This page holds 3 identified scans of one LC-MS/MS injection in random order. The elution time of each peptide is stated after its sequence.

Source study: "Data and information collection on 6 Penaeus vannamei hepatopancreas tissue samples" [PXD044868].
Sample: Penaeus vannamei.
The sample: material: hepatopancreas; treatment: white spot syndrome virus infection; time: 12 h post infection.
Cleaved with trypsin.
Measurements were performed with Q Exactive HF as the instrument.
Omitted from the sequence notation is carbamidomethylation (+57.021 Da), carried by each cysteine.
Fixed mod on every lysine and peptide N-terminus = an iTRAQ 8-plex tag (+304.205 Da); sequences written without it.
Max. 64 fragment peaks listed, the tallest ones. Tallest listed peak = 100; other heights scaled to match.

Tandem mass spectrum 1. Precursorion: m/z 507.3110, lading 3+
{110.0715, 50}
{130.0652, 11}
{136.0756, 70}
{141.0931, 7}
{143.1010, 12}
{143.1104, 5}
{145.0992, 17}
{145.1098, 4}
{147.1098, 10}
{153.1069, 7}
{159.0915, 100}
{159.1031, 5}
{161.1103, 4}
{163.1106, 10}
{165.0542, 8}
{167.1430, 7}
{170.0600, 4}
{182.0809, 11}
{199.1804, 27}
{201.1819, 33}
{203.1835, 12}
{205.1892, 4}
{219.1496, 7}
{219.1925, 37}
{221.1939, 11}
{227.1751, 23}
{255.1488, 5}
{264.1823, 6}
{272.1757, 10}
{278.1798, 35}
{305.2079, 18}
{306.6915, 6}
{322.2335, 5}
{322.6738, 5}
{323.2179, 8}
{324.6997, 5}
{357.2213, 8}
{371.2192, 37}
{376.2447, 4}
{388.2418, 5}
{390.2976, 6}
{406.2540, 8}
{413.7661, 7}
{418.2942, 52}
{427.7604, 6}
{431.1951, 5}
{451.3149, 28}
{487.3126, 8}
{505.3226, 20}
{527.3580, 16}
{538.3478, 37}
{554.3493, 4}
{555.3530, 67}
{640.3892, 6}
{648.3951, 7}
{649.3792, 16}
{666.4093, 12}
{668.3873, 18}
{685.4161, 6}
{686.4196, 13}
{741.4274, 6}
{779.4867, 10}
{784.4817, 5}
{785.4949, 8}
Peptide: LHWIQSK
Conf.: 99%
Marked peaks: 110.0715 is imm H, 159.0915 is imm W, 278.1798 is b2++, 324.6997 is y3-H2O++, 371.2192 is b3++, 390.2976 is a1, 418.2942 is b1, 427.7604 is b4++, 451.3149 is y1, 527.3580 is a2, 538.3478 is y2, 555.3530 is b2, 648.3951 is y3-H2O, 649.3792 is y3-NH3, 666.4093 is y3, 741.4274 is b3, 779.4867 is y4
Eluted at 37.5 min

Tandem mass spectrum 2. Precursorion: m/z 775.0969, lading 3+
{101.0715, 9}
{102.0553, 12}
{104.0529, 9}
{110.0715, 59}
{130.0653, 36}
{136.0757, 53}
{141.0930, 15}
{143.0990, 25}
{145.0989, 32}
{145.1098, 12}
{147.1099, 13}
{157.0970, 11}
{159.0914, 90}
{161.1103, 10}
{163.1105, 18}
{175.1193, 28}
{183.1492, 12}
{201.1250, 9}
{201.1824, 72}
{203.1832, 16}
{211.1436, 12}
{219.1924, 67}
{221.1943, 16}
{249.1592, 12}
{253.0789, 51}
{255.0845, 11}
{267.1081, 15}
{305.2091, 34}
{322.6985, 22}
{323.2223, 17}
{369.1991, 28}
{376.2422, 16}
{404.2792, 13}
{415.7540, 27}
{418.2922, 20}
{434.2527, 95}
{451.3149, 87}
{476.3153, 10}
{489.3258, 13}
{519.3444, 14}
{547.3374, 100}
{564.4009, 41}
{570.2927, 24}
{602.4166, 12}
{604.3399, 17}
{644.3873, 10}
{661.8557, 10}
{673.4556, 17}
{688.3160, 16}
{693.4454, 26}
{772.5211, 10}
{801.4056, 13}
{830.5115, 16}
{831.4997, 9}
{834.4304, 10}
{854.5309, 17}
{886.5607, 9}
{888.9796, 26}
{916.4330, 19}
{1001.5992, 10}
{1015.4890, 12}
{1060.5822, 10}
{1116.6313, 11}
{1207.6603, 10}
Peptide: ELPPLFN[+0.9840]FTEHEIK
Conf.: 99%
Marked peaks: 102.0553 is imm E, 110.0715 is imm H, 415.7540 is y4++, 434.2527 is b1, 451.3149 is y1, 519.3444 is a2, 547.3374 is b2, 564.4009 is y2, 570.2927 is internal PPLFN[+0.9840], 604.3399 is y7++, 644.3873 is b3, 661.8557 is y8++, 693.4454 is y3, 830.5115 is y4, 854.5309 is b5, 888.9796 is y12++, 1001.5992 is b6, 1060.5822 is y6, 1116.6313 is b7, 1207.6603 is y7
Eluted at 51.7 min

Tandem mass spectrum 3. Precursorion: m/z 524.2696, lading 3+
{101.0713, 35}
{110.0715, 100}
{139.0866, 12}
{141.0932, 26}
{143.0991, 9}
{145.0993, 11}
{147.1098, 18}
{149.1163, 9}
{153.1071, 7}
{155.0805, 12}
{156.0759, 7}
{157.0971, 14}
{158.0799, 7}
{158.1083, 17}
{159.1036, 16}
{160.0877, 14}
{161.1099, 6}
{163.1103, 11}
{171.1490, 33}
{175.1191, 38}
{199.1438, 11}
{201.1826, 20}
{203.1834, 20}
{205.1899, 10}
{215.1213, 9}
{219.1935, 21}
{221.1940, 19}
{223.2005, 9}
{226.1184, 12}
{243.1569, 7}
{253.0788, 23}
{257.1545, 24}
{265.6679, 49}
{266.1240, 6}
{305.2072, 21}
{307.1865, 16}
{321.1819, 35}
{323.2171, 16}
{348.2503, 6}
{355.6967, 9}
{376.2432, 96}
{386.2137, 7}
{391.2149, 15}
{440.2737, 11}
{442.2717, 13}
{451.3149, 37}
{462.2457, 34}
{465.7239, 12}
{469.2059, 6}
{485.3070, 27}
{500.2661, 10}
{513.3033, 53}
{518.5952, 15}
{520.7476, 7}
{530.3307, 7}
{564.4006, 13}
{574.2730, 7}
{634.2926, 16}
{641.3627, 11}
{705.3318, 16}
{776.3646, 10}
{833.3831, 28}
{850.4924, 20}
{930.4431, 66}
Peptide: AHQPGAAGDWTR
Conf.: 99%
Marked peaks: 101.0713 is imm Q, 110.0715 is imm H, 155.0805 is internal PG, 175.1191 is y1, 226.1184 is internal QP, 257.1545 is b2++, 266.1240 is internal HQ, 321.1819 is b3++, 348.2503 is a1, 376.2432 is b1, 462.2457 is y3, 465.7239 is y9++, 485.3070 is a2, 513.3033 is b2, 518.5952 is prec-NH3+++, 520.7476 is y10-H2O++, 634.2926 is y5, 641.3627 is b3, 705.3318 is y6, 776.3646 is y7, 833.3831 is y8, 930.4431 is y9
Eluted at 21.6 min